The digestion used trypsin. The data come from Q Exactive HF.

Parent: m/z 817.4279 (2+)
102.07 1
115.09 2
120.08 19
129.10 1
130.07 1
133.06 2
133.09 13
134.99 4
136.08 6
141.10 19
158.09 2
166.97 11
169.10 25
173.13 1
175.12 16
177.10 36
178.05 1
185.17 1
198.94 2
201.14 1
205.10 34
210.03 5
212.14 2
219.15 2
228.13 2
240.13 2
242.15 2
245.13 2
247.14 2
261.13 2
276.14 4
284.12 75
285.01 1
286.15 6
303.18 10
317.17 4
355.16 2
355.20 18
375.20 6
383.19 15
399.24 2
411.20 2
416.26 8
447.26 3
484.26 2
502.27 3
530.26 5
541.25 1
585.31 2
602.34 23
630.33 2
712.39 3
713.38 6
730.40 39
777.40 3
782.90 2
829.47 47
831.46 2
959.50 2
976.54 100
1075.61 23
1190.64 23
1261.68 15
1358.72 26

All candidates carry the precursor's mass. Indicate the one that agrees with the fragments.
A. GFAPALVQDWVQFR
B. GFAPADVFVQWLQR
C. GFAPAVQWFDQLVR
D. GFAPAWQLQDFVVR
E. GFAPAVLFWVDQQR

B
Number of matched b and y ions: 6 for A, 13 for B, 6 for C, 6 for D and 7 for E.

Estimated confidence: confident
What each peak is: [(120.08, "imm. F"), (141.10, "internal AP-CO"), (158.09, "y1-NH3"), (169.10, "internal AP"), (175.12, "y1"), (177.10, "a2"), (205.10, "b2"), (219.15, "internal VF-CO"), (228.13, "internal VQ"), (240.13, "internal APA"), (242.15, "internal LQ"), (247.14, "internal VF"), (276.14, "b3"), (284.12, "internal PAD"), (286.15, "y2-NH3"), (303.18, "y2"), (375.20, "internal FVQ"), (383.19, "internal PADV"), (399.24, "y3-NH3"), (416.26, "y3"), (530.26, "internal PADVF"), (541.25, "b6-H2O"), (585.31, "y4-NH3"), (602.34, "y4"), (713.38, "y5-NH3"), (730.40, "y5"), (829.47, "y6"), (959.50, "y7-NH3"), (976.54, "y7"), (1075.61, "y8"), (1190.64, "y9"), (1261.68, "y10"), (1358.72, "y11")]